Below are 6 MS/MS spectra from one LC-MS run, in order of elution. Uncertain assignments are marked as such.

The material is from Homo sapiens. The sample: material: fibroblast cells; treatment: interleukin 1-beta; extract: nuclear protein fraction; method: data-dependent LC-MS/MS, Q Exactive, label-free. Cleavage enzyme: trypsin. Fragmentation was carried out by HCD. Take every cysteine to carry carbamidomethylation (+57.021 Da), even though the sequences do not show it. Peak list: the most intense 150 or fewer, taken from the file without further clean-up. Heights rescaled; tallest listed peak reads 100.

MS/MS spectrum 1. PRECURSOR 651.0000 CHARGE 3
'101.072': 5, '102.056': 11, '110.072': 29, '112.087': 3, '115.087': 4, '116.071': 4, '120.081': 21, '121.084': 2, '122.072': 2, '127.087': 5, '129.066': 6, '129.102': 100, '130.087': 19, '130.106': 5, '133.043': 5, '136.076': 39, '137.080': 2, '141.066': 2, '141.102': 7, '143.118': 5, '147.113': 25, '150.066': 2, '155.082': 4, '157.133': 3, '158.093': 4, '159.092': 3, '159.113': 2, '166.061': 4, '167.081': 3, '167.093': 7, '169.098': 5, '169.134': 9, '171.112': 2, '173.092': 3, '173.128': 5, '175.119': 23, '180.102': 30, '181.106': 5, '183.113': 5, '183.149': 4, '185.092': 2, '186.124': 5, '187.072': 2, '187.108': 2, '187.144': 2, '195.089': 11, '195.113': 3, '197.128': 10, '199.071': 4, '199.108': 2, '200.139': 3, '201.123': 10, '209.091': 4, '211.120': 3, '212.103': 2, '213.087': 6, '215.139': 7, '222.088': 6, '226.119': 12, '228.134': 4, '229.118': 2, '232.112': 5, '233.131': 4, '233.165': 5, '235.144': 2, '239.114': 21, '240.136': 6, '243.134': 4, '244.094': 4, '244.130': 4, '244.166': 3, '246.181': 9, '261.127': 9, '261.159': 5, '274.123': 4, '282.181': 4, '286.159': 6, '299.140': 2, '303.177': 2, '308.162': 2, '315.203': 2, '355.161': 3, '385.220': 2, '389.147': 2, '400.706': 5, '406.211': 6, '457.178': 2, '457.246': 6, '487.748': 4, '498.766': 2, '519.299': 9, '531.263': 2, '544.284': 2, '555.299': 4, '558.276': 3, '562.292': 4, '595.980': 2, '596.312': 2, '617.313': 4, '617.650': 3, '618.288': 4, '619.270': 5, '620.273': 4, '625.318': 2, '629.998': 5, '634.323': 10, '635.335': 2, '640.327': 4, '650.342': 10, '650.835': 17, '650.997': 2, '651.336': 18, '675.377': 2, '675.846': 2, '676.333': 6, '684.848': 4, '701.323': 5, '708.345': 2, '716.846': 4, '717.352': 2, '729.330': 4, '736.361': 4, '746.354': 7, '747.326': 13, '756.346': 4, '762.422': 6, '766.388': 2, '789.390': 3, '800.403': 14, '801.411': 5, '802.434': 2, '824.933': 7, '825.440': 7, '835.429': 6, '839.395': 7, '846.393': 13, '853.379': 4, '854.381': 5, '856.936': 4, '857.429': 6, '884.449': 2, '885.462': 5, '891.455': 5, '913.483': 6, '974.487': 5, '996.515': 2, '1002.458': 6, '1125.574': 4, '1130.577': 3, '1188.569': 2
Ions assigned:
147.113: y1
246.181: y2
406.211: y3
519.299: y4
634.323: y5
762.422: y6
891.455: y7
856.936: y13^2
617.313: y14^3
239.114: b2
558.276: b4
800.403: b6
400.706: b6^2
913.483: b7
457.246: b7^2
716.846: b11^2
129.102: y1-H2O
130.087: y1-NH3
824.933: y13-CH4SO^2
1125.574: b9-CH4SO
211.120: a2
650.997: p^3
389.147: internal DLC
102.056: E immonium
110.072: H immonium
112.087: R-NH3 immonium
133.043: C(cam) immonium
136.076: Y immonium
130.106: y1-H2O+i
137.080: Y immonium+i
617.650: y14^3+i
717.352: b11^2+i
801.411: b6+i
825.440: y13-CH4SO^2+i
Best hit: THYRLELM(ox)EKDLCVK (0.99)
Chemical formula: C84H139N23O26S2; Bond coverage: 12 of 14

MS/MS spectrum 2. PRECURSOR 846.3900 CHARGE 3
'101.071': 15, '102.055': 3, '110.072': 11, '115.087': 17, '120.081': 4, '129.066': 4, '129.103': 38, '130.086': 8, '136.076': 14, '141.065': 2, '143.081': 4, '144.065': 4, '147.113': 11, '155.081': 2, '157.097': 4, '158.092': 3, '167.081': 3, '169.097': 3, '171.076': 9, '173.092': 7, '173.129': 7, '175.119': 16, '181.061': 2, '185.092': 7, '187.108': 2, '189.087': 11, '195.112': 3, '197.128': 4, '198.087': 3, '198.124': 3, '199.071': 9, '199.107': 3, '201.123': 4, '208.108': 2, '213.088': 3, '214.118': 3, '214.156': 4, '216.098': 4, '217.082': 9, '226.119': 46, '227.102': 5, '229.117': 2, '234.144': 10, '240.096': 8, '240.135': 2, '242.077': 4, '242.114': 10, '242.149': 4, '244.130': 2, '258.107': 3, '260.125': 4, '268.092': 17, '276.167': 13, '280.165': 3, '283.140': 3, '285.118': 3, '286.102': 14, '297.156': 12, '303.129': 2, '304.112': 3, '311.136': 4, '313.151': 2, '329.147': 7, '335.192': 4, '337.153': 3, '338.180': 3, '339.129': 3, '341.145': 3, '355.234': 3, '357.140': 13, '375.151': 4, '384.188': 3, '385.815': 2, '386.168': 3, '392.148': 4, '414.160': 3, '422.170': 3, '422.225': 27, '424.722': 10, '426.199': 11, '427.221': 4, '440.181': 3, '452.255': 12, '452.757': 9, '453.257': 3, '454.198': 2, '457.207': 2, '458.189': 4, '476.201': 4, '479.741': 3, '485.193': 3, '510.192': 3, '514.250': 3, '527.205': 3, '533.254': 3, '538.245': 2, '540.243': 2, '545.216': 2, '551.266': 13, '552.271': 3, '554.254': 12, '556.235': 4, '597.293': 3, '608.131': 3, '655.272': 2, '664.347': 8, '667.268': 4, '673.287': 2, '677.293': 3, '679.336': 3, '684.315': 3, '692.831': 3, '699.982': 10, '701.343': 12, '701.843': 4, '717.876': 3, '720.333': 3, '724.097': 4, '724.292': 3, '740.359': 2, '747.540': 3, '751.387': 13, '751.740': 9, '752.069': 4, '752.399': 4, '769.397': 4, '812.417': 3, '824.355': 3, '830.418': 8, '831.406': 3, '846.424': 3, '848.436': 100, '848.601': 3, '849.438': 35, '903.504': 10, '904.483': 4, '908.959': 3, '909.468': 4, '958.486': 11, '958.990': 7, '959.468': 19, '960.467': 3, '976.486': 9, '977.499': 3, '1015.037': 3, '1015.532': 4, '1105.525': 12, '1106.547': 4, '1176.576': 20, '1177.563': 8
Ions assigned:
147.113: y1
234.144: y2
335.192: y3
422.225: y4
551.266: y5
664.347: y6
751.387: y7
848.436: y8
424.722: y8^2
976.486: y9
1105.525: y10
1176.576: y11
701.343: y13^2
217.082: b2
304.112: b3
375.151: b4
476.201: b5
129.103: y1-H2O
130.086: y1-NH3
533.254: y5-H2O
830.418: y8-H2O
831.406: y8-NH3
958.486: y9-H2O
959.468: y9-NH3
479.741: y9-H2O^2
692.831: y13-NH3^2
199.071: b2-H2O
286.102: b3-H2O
357.140: b4-H2O
458.189: b5-H2O
545.216: b6-H2O
189.087: a2
155.081: internal AT-H2O
157.097: internal SP-CO
167.081: internal SP-H2O
169.097: internal SV-H2O
173.092: internal AT
173.129: internal SL-CO
185.092: internal SP
187.108: internal SV
198.087: internal SQ-H2O
198.124: internal PQ-CO
201.123: internal SL
216.098: internal SQ
226.119: internal PQ
240.096: internal EQ-H2O
242.114: internal GSP
258.107: internal EQ
260.125: internal TSA
285.118: internal SQS-H2O
297.156: internal PQA
303.129: internal SQS
311.136: internal QAE-H2O
313.151: internal SPQ
329.147: internal QAE
384.188: internal SPQA
426.199: internal PQAE
427.221: internal PSLE
457.207: internal QAEQ
514.250: internal PSLES
554.254: internal PQAEQ
101.071: Q immonium
102.055: E immonium
552.271: y5+i
701.843: y13^2+i
849.438: y8+i
960.467: y9-NH3+i
Best hit: DTSATSQSVN(deam)GSPQAEQPSLESTSK (0.85) or DTSATSQ(deam)SVNGSPQAEQPSLESTSK (0.10)
The fragments leave the site open.
Chemical formula: C101H165N29O47; Bond coverage: 16 of 24

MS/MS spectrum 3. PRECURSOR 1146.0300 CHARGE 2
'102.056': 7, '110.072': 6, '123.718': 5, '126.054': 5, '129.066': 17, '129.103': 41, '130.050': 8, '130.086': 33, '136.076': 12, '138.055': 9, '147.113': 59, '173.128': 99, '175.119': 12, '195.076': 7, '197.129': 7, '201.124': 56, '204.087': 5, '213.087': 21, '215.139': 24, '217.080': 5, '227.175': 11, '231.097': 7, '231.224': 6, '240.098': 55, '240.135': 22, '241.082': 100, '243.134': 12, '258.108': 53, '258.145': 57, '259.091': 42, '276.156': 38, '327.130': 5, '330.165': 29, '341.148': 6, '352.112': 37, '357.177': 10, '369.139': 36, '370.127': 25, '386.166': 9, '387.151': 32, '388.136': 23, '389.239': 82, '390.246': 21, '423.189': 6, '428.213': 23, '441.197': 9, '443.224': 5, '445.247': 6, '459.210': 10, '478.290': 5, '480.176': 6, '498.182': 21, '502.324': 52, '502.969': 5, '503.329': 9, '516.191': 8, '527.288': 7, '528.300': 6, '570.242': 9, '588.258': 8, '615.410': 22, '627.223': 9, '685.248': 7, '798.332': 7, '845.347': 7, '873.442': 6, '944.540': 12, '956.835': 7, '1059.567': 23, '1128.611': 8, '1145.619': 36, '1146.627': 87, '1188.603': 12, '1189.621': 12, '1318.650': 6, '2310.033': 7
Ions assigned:
147.113: y1
276.156: y2
389.239: y3
502.324: y4
615.410: y5
944.540: y9
1059.567: y10
1188.603: y11
201.124: b2
330.165: b3
459.210: b4
588.258: b5
845.347: b7
129.103: y1-H2O
130.086: y1-NH3
258.145: y2-H2O
441.197: b4-H2O
570.242: b5-H2O
173.128: a2
215.139: internal IE-CO
227.175: internal LI
231.097: internal EE-CO
240.098: internal EQ-H2O
241.082: internal EE-H2O
243.134: internal IE
258.108: internal EQ
259.091: internal EE
369.139: internal EEQ-H2O
370.127: internal EEE-H2O
386.166: internal QEQ
387.151: internal EEQ
388.136: internal EEE
516.191: internal EEEQ
102.056: E immonium
390.246: y3+i
503.329: y4+i
Best hit: SIEEEQEQEEDGGSQLILEK via the M+1 peak (0.80) or SIEEEQEQ(deam)EEDGGSQLILEK (0.10)
Deamidation and a 13C precursor both add about 1 Da.

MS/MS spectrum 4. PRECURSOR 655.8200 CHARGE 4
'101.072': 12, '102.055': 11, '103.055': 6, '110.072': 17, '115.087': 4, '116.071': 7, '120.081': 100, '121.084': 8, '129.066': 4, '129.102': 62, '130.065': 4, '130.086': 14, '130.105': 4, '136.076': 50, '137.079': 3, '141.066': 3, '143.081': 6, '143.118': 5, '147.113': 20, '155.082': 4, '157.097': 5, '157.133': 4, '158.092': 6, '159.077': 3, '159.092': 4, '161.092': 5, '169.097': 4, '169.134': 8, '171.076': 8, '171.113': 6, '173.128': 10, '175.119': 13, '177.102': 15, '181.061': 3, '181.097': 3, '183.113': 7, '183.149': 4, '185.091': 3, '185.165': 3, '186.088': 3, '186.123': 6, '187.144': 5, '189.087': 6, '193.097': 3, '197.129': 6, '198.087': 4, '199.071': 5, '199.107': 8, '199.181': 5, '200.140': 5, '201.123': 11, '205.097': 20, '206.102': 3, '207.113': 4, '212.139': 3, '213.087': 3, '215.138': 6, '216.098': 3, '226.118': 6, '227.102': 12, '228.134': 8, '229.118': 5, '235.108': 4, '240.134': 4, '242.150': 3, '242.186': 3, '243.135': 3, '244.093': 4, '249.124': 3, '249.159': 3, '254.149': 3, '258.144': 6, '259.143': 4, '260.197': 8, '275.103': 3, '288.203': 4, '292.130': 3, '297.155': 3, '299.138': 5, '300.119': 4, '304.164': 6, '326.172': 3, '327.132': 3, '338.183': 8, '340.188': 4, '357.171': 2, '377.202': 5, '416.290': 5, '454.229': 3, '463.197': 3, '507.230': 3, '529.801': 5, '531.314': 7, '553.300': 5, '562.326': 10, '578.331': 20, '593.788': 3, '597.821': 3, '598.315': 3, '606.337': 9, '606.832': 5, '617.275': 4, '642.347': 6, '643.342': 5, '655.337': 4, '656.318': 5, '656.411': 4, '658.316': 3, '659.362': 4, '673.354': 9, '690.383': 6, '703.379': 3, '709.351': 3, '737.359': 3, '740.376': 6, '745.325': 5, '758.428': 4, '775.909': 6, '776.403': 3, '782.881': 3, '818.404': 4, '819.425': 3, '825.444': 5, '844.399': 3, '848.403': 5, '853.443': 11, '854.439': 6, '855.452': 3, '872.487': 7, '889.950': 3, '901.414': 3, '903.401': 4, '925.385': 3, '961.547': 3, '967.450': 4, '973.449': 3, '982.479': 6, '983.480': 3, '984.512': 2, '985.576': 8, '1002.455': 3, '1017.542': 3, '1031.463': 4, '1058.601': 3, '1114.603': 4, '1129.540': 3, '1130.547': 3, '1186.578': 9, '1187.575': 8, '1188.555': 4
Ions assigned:
147.113: y1
377.202: y3
562.326: y5
690.383: y6
853.443: y7
982.479: y8
1129.540: y9
1186.578: y10
593.788: y10^2
205.097: b2
304.164: b3
129.102: y1-H2O
130.086: y1-NH3
258.144: y2-H2O
673.354: y6-NH3
1031.463: b9-NH3
177.102: a2
228.134: internal AVG
101.072: Q immonium
102.055: E immonium
120.081: F immonium
136.076: Y immonium
121.084: F immonium+i
130.105: y1-H2O+i
137.079: Y immonium+i
206.102: b2+i
983.480: y8+i
1130.547: y9+i
1187.575: y10+i
Best hit: FGVQMDRVDQSAVGFEYQGKTEK via the M+1 peak (0.90)
Chemical formula: C114H175N31O38S; Bond coverage: 10 of 22

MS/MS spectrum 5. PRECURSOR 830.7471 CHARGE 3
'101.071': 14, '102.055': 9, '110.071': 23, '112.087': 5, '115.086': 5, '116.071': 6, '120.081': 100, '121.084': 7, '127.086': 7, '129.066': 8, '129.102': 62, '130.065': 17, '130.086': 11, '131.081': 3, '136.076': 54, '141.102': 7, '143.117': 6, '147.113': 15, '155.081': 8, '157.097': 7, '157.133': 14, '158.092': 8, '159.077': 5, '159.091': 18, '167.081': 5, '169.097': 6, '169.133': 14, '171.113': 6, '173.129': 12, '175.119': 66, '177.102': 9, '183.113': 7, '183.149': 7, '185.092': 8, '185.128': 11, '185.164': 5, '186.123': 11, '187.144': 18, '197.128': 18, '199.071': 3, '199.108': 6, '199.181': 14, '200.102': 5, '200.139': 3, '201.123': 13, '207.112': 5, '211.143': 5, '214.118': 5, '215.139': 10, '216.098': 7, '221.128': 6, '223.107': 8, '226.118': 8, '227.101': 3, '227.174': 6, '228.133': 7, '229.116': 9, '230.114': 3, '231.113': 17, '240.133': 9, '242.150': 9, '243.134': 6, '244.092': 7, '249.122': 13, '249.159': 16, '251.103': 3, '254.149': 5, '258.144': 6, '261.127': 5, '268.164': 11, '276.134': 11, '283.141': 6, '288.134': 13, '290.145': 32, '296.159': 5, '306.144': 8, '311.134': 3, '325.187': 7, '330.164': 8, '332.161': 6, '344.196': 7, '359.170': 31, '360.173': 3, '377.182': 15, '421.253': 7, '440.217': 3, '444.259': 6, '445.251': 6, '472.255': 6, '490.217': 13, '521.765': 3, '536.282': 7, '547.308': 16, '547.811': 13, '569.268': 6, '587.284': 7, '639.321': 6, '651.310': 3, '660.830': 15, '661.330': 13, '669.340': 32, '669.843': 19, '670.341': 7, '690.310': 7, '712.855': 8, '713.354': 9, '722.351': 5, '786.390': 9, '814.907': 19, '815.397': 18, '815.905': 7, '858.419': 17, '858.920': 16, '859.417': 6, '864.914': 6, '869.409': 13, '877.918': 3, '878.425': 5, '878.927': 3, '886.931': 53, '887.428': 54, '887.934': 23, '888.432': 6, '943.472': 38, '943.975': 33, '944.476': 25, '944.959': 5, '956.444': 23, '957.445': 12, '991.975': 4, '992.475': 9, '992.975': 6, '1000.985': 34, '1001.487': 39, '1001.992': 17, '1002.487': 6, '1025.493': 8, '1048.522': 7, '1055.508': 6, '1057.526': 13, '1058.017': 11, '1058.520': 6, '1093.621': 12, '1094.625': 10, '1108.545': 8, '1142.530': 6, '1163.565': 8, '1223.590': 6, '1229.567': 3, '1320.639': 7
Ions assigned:
175.119: y1
290.145: y2
690.310: y6
521.765: y9^2
669.340: y12^2
712.855: y13^2
786.390: y14^2
814.907: y15^2
858.419: y16^2
886.931: y17^2
943.472: y18^2
1000.985: y19^2
1057.526: y20^2
129.066: b2
276.134: b3
377.182: b4
158.092: y1-NH3
1025.493: y9-NH3
1223.590: y11-NH3
660.830: y12-NH3^2
877.918: y17-H2O^2
878.425: y17-NH3^2
991.975: y19-H2O^2
359.170: b4-H2O
472.255: b5-H2O
587.284: b6-H2O
101.071: a2
143.117: internal LG-CO
157.097: internal SP-CO
167.081: internal SP-H2O
169.133: internal PV-CO
171.113: internal LG
185.092: internal SP
187.144: internal TI-CO
197.128: internal PV
199.108: internal PT
201.123: internal ID-CO
215.139: internal TI
221.128: internal FT-CO
229.116: internal ID
231.113: internal FT-H2O
240.133: internal LGS-H2O
249.122: internal FT
258.144: internal LGS
288.134: internal GFT-H2O
296.159: internal PPT
306.144: internal GFT
330.164: internal TID
332.161: internal FSP
102.055: E immonium
112.087: R-NH3 immonium
120.081: F immonium
121.084: F immonium+i
360.173: b4-H2O+i
661.330: y12-NH3^2+i
669.843: y12^2+i
670.341: y12^2+2i
713.354: y13^2+i
858.920: y16^2+i
859.417: y16^2+2i
878.927: y17-NH3^2+i
887.428: y17^2+i
887.934: y17^2+2i
888.432: y17^2+3i
943.975: y18^2+i
944.476: y18^2+2i
992.475: y19-H2O^2+i
992.975: y19-H2O^2+2i
1001.487: y19^2+i
1001.992: y19^2+2i
1002.487: y19^2+3i
Best hit: AGFTIDLGSGFSPPTPVRAEAEDR (0.99)
Chemical formula: C109H168N30O37; Bond coverage: 15 of 23

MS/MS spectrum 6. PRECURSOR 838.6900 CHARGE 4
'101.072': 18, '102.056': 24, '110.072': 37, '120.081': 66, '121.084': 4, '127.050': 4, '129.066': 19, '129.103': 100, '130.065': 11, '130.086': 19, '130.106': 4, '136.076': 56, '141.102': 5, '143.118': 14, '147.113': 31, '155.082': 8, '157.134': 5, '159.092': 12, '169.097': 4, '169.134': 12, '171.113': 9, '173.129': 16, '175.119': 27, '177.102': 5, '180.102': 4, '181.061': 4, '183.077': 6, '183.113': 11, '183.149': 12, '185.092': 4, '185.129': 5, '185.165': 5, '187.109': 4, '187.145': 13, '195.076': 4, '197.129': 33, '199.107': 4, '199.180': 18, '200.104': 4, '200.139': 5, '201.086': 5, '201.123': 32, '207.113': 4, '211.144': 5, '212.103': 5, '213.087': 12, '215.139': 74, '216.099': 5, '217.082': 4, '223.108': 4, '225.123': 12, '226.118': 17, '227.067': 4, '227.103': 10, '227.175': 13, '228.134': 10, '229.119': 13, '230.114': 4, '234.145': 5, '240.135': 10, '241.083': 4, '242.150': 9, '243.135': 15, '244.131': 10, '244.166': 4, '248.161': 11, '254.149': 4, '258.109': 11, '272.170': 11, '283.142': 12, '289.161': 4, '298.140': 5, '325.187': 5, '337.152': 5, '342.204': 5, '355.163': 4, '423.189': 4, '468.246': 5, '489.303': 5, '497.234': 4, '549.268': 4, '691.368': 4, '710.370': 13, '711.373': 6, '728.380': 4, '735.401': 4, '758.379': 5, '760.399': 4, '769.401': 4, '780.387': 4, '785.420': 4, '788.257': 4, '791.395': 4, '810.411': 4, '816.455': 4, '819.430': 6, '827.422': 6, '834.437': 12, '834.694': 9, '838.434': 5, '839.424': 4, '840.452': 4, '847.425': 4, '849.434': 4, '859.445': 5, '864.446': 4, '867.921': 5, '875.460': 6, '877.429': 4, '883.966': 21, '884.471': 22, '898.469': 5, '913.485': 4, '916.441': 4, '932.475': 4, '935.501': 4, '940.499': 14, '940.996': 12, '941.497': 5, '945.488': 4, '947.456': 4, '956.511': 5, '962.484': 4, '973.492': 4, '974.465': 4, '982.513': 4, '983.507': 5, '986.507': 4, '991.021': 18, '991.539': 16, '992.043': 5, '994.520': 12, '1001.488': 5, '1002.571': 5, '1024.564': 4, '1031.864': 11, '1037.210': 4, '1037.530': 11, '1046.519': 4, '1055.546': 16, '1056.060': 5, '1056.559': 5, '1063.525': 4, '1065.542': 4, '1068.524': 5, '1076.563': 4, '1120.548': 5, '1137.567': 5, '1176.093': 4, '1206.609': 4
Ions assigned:
147.113: y1
248.161: y2
489.303: y4
691.368: y6
710.370: y12^2
840.452: y14^2
883.966: y15^2
940.499: y16^2
991.021: y17^2
1055.546: y18^2
875.460: y22^3
1037.210: y26^3
243.135: b2
728.380: b6
129.103: y1-H2O
130.086: y1-NH3
982.513: y17-NH3^2
1176.093: y20-NH3^2
225.123: b2-H2O
1137.567: b19-NH3^2
102.056: a1
215.139: a2
834.437: p-NH3^4
101.072: Q immonium
120.081: F immonium
121.084: F immonium+i
130.106: y1-H2O+i
834.694: p-NH3^4+i
884.471: y15^2+i
940.996: y16^2+i
941.497: y16^2+2i
Best hit: EIEDKLKQEEETLSFIRDSLEKSDQLTK (0.90)
Chemical formula: C144H239N37O54; Bond coverage: 12 of 27